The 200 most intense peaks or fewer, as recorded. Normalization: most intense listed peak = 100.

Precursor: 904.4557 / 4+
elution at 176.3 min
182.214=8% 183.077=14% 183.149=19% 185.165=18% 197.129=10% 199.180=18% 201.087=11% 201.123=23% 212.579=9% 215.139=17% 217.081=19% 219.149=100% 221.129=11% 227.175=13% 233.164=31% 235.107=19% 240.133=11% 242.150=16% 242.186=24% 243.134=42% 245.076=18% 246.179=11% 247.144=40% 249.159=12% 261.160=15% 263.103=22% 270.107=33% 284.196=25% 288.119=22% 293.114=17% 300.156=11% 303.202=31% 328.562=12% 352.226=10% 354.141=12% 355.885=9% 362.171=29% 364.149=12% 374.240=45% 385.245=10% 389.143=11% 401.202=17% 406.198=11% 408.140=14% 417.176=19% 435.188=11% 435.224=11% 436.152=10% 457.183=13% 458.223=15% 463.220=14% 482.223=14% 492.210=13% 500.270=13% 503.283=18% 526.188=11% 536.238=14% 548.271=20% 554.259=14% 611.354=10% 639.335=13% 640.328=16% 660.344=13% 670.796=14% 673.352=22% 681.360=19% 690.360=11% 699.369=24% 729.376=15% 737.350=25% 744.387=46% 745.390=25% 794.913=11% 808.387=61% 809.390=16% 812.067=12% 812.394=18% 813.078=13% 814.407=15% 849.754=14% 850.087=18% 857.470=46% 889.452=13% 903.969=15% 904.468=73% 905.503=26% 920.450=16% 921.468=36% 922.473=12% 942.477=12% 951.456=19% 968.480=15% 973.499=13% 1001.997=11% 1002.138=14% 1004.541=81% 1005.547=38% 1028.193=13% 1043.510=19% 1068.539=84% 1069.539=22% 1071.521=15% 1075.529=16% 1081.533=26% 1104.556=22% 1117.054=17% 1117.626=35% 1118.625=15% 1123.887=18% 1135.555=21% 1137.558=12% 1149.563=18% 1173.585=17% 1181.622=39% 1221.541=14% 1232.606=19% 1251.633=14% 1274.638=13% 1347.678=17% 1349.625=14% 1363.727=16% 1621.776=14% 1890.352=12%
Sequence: VFDTALKEAEQLKDEYISSEHLFIAM[Oxidation]SEAGVK, 0.99
Formula: C161H252N38O54S | Intensity explained: 50% | Cleavages seen: 17 of 31 | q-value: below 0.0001 | Source protein: Probable chaperone protein ClpB 2 (clpB2, Q8KA87) | Residues: 93-124 | Species: Chlorobaculum tepidum
Peak assignments: 246.179 = y2, 303.202 = y3, 374.240 = y4, 503.283 = y5, 737.350 = y7, 808.387 = y8, 921.468 = y9, 1068.539 = y10, 1181.622 = y11, 1621.776 = y15, 1135.555 = y20++, 247.144 = b2, 362.171 = b3, 463.220 = b4, 1104.556 = b10, 1232.606 = b11, 673.352 = b12++, 794.913 = b14++, 812.067 = b21+++, 849.754 = b22+++, 1347.678 = b23++, 1123.887 = b30+++, 744.387 = y8-CH4SO, 857.470 = y9-CH4SO, 1004.541 = y10-CH4SO, 1117.626 = y11-CH4SO, 1075.529 = b19-H2O++, 219.149 = a2, 435.224 = a4, 270.107 = int DTA-H2O, 288.119 = int DTA, 354.141 = int SEH, 364.149 = int FDT, 401.202 = int DTAL, 406.198 = int EYI, 408.140 = int DEY, 435.188 = int FDTA, 458.223 = int KEAE, 536.238 = int KDEY, 745.390 = y8-CH4SO isotope, 809.390 = y8 isotope, 850.087 = b22+++ isotope, 922.473 = y9 isotope, 1005.547 = y10-CH4SO isotope, 1069.539 = y10 isotope, 1118.625 = y11-CH4SO isotope

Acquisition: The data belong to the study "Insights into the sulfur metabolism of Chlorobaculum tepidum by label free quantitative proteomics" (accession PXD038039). Organism(s): Chlorobaculum tepidum TLS. Conditions of this sample: material: whole cell lysate; time: 20 hours post incubation. Digestion protease: trypsin. The fragmentation method was HCD.